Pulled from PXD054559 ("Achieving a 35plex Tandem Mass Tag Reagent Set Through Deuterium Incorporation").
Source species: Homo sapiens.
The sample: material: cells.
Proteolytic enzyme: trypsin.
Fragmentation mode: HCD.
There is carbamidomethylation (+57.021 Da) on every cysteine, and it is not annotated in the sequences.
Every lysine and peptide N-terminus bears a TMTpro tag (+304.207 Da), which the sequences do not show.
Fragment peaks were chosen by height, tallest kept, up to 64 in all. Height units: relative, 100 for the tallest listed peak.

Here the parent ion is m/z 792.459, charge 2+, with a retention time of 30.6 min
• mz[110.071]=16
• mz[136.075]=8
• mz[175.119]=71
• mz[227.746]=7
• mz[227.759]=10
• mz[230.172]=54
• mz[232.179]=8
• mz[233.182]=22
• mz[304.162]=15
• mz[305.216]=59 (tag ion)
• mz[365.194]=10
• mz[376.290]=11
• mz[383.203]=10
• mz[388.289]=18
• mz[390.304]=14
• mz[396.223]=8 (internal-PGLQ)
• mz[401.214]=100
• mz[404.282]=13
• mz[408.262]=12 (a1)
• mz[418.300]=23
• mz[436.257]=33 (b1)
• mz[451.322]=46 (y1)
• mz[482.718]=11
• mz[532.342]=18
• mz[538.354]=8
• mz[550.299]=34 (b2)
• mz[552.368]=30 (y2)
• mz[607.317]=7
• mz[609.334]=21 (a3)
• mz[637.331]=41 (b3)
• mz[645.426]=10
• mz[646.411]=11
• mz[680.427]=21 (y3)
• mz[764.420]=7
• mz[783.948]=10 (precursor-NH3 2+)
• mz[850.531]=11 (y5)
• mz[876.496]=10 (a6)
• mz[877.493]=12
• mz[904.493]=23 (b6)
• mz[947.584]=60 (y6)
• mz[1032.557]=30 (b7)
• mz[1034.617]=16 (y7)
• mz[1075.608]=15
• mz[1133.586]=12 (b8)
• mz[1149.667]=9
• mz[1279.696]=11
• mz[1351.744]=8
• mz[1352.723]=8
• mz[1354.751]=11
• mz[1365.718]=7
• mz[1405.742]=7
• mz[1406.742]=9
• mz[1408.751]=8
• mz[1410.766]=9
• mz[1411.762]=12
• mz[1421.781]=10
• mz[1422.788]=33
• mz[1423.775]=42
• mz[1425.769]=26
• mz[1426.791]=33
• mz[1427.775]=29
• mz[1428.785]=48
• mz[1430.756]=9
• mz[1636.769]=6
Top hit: MNSPGLQTK (0.99)
Modified residues: only the fixed ones; Elemental formula: C56[13C]14H120N14[15N]4O20S; Calculated monoisotopic mass: 1582.8998 Da; Matched intensity: 36%; Cleavages seen: 7 of 8; Precursor neutral mass: 1582.903 Da; Residues whose order the peaks leave open: G5-L6